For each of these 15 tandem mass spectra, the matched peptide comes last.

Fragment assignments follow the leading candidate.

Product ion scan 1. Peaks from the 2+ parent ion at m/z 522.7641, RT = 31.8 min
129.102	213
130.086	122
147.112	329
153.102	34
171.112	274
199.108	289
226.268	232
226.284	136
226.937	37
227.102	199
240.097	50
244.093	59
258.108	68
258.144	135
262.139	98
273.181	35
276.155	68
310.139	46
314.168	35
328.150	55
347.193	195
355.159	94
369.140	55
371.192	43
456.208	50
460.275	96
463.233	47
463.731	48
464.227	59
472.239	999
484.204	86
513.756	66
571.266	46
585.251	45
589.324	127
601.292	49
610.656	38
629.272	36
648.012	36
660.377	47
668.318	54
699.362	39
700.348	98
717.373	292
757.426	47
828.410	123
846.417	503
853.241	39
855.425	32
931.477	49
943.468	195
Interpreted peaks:
ion	m/z
y1-H2O	129.102
y1-NH3	130.086
y1	147.112
a2	171.112
b2	199.108
PE internal	227.102
EQ-H2O internal	240.097
EQ internal	258.108
y2-H2O	258.144
y2	276.155
b3-H2O	310.139
ELA internal	314.168
b3	328.150
y3	347.193
PEQ internal	355.159
QEL internal	371.192
b4	456.208
y4	460.275
y8-H2O++	463.233
y8-NH3++	463.731
y8++	472.239
PEQE internal	484.204
prec-H2O++	513.756
b5	585.251
y5	589.324
y6-H2O	699.362
y6-NH3	700.348
y6	717.373
y7-H2O	828.410
y7	846.417
y8	943.468
Sequence: TPEQELAEK
Assignment confidence: firm, 99%
Calculated mass: 1043.5135 Da

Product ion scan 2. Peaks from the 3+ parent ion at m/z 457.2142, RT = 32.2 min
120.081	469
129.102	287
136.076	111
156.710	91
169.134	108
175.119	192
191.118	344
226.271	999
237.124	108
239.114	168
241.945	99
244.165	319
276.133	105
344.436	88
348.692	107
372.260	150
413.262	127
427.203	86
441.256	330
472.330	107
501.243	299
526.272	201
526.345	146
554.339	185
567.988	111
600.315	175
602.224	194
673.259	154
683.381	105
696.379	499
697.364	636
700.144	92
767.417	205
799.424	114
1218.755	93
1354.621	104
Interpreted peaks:
ion	m/z
Y immonium	136.076
y1	175.119
b2	239.114
y3	501.243
y4	600.315
b5	602.224
b6	673.259
y5	697.364
Sequence: THTM[Oxidation]DAPVYYR
Assignment confidence: good, 90%
Calculated mass: 1368.6132 Da

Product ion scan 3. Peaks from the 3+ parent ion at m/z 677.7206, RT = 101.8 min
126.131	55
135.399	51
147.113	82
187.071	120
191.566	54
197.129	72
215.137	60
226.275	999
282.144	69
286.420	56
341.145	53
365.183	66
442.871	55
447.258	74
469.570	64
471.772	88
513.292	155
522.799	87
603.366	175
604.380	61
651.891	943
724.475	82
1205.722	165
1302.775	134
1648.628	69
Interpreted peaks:
ion	m/z
y1	147.113
b2	187.071
LT-H2O internal	197.129
LT internal	215.137
b3-H2O	282.144
y11++	603.366
y12++	651.891
y6	724.475
y11	1205.722
y12	1302.775
Sequence: EGLTASGLPPGLVDHILTLK
Assignment confidence: good, 90%
Calculated mass: 2030.1412 Da

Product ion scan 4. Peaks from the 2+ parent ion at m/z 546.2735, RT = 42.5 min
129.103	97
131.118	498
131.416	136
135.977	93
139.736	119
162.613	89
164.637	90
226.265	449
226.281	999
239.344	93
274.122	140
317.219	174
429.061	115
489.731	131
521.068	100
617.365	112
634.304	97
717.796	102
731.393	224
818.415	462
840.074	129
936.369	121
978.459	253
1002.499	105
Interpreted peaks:
ion	m/z
y1-H2O	129.103
b2	274.122
y3	317.219
y9++	489.731
y7	731.393
y9	978.459
Sequence: LC[Carbamidomethyl]SDVEAAVK
Assignment confidence: good, 90%
Calculated mass: 1090.5329 Da

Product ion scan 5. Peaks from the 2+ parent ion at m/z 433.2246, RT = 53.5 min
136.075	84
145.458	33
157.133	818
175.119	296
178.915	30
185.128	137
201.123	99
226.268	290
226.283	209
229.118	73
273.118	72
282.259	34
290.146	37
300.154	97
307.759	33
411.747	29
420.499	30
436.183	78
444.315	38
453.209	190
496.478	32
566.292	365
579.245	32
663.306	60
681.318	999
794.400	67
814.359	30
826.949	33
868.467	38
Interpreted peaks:
ion	m/z
Y immonium	136.075
a2	157.133
y1	175.119
b2	185.128
LD-CO internal	201.123
LD internal	229.118
y2-NH3	273.118
y2	290.146
b3	300.154
y3-NH3	436.183
y3	453.209
y4	566.292
y5-H2O	663.306
y5	681.318
y6	794.400
Sequence: ALDLYDR
Assignment confidence: firm, 99%
Calculated mass: 864.4341 Da

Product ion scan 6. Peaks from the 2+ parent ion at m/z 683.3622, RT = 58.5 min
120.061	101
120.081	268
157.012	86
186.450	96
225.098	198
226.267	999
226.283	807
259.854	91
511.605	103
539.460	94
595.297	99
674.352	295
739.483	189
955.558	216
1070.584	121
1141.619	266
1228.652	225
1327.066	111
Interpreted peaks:
ion	m/z
b2	225.098
prec-H2O++	674.352
y7	739.483
y9	955.558
y10	1070.584
y11	1141.619
y12	1228.652
Sequence: HSADSEPALLGLR
Assignment confidence: good, 90%
Calculated mass: 1364.7048 Da

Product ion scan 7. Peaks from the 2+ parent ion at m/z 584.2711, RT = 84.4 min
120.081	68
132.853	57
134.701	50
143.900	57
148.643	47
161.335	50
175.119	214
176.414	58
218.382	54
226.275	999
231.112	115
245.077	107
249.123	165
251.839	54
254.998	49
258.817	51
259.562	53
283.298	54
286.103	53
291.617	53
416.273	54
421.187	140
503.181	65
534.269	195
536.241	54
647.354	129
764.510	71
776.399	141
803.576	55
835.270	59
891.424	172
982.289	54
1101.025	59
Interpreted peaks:
ion	m/z
F immonium	120.081
y1	175.119
a2	249.123
y3	421.187
b4-H2O	503.181
y4	534.269
y5	647.354
y6	776.399
y7	891.424
Sequence: EFDELLMDR
Assignment confidence: firm, 99%
Calculated mass: 1166.5278 Da

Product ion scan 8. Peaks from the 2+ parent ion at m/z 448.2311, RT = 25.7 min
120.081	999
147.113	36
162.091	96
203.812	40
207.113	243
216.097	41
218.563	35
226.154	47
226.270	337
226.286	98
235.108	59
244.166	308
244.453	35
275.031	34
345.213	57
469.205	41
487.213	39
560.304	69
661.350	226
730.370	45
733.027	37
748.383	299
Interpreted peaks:
ion	m/z
F immonium	120.081
y1	147.113
a2	207.113
TN internal	216.097
y2-H2O	226.154
b2	235.108
y2	244.166
y3	345.213
y5	560.304
y6	661.350
y7-H2O	730.370
y7	748.383
Sequence: FSTNTTPK
Assignment confidence: firm, 99%
Calculated mass: 894.4447 Da

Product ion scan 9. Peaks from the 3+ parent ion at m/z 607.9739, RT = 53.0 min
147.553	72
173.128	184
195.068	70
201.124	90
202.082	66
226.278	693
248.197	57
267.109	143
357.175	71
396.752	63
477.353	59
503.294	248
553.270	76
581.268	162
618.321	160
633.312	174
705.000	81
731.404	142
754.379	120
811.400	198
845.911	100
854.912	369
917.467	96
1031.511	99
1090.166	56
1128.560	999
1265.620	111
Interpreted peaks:
ion	m/z
a2	173.128
b2	201.124
SN internal	202.082
EH internal	267.109
NLE internal	357.175
y4	503.294
y5	618.321
y11++	633.312
y6	731.404
y13++	754.379
y14++	811.400
y15-H2O++	845.911
y15++	854.912
y8	917.467
y9	1031.511
y10	1128.560
y11	1265.620
Sequence: LSNLEHPNADLDQTVR
Assignment confidence: firm, 99%
Calculated mass: 1820.9017 Da

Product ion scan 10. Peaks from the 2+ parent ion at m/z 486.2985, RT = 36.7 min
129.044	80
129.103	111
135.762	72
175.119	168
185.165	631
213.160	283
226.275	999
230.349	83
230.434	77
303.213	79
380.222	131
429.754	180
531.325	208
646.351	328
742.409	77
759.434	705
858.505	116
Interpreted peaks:
ion	m/z
y1	175.119
a2	185.165
b2	213.160
y2	303.213
y6++	380.222
y7++	429.754
y4	531.325
y5	646.351
y6-NH3	742.409
y6	759.434
y7	858.505
Sequence: IVIDVEKR
Assignment confidence: firm, 99%
Calculated mass: 970.5811 Da

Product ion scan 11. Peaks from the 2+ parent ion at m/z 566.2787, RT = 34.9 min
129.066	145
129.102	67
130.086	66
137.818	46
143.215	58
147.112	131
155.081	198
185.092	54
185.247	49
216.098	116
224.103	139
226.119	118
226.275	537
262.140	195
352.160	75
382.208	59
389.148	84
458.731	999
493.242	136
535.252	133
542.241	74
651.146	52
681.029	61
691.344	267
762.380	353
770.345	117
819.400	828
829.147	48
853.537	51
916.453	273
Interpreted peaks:
ion	m/z
b2	129.066
y1-H2O	129.102
y1-NH3	130.086
y1	147.112
PG internal	155.081
SP internal	185.092
b3	216.098
PGA internal	226.119
y2	262.140
b5-H2O	352.160
PGAGV internal	382.208
C[Carbamidomethyl]ID internal	389.148
y9++	458.731
y10-H2O++	493.242
y4	535.252
PGAGVC[Carbamidomethyl] internal	542.241
y6	691.344
y7	762.380
y8	819.400
y9	916.453
Sequence: AGSPGAGVC[Carbamidomethyl]IDK
Assignment confidence: firm, 99%
Calculated mass: 1130.5390 Da

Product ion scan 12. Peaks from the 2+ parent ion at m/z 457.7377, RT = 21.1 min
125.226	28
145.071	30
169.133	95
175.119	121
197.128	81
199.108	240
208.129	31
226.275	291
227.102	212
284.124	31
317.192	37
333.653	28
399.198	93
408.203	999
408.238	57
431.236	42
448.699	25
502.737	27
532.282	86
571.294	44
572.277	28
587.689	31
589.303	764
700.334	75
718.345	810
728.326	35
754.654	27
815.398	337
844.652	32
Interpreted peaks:
ion	m/z
a2	169.133
y1	175.119
b2	197.128
PE-CO internal	199.108
PE internal	227.102
PEG internal	284.124
y3	317.192
y8-H2O++	399.198
y8++	408.203
y4	431.236
y5	532.282
y6-H2O	571.294
y6-NH3	572.277
y6	589.303
y7-H2O	700.334
y7	718.345
y8	815.398
Sequence: VPEGTNAAR
Assignment confidence: firm, 99%
Calculated mass: 913.4617 Da

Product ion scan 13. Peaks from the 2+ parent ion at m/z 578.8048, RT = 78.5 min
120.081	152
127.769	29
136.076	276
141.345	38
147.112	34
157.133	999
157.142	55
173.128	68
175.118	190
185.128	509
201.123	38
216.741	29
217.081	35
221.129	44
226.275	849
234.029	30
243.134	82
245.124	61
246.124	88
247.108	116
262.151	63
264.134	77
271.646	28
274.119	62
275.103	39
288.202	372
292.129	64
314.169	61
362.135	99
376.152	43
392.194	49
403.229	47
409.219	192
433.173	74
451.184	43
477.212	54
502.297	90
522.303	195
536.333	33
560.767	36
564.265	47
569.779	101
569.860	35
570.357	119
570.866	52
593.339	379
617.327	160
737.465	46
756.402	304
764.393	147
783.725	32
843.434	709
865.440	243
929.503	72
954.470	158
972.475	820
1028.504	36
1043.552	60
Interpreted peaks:
ion	m/z
F immonium	120.081
Y immonium	136.076
a2	157.133
y1	175.118
b2	185.128
ES internal	217.081
LE internal	243.134
y2-NH3	245.124
y2	262.151
b3	314.169
y3-NH3	392.194
y3	409.219
ESYA internal	451.184
y4	522.303
b5	564.265
y5	593.339
y6	756.402
y7	843.434
y8-H2O	954.470
y8	972.475
Sequence: ALESYALFSR
Assignment confidence: firm, 99%
Calculated mass: 1155.5924 Da

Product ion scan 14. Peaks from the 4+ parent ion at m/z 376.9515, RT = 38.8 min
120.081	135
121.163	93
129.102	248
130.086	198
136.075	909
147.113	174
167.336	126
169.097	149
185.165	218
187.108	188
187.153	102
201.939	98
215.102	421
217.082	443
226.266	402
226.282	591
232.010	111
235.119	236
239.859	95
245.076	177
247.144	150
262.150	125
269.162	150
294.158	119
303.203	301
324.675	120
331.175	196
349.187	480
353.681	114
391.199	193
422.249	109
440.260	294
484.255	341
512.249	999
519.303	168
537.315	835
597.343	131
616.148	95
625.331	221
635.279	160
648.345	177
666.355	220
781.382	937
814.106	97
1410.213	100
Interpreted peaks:
ion	m/z
y1-H2O	129.102
y1-NH3	130.086
Y immonium	136.075
y1	147.113
b2-NH3	169.097
VD-CO internal	187.108
VD internal	215.102
DE-CO internal	217.082
PH internal	235.119
DE internal	245.076
y5++	269.162
y8+++	294.158
y3	303.203
y6-H2O++	324.675
b3-H2O	331.175
b3	349.187
y7++	391.199
y4-H2O	422.249
y4	440.260
a4	484.255
b4	512.249
y5	537.315
a5	597.343
b5	625.331
y6-H2O	648.345
y6	666.355
y7	781.382
Sequence: KGYYIVDEPHGVK
Assignment confidence: firm, 99%
Calculated mass: 1503.7722 Da

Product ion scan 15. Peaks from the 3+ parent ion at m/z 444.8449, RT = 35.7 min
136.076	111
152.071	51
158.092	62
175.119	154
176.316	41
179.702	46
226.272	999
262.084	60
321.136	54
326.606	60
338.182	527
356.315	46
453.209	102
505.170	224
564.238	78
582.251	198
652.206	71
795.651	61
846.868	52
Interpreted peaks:
ion	m/z
Y immonium	136.076
y1-NH3	158.092
y1	175.119
b2	262.084
y2	338.182
y3	453.209
b4	505.170
y4-H2O	564.238
y4	582.251
b5	652.206
Sequence: NM[Oxidation]QDM[Oxidation]VEDYR
Assignment confidence: firm, 99%
Calculated mass: 1331.5122 Da

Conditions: Species listed for the study: Synechocystis sp. PCC 6803 and Chlamydomonas reinhardtii. Conditions of this sample: extract: co-immunoprecipitation eluate, in-gel trypsin digest. Protease used: trypsin. How were the ions fragmented? By HCD.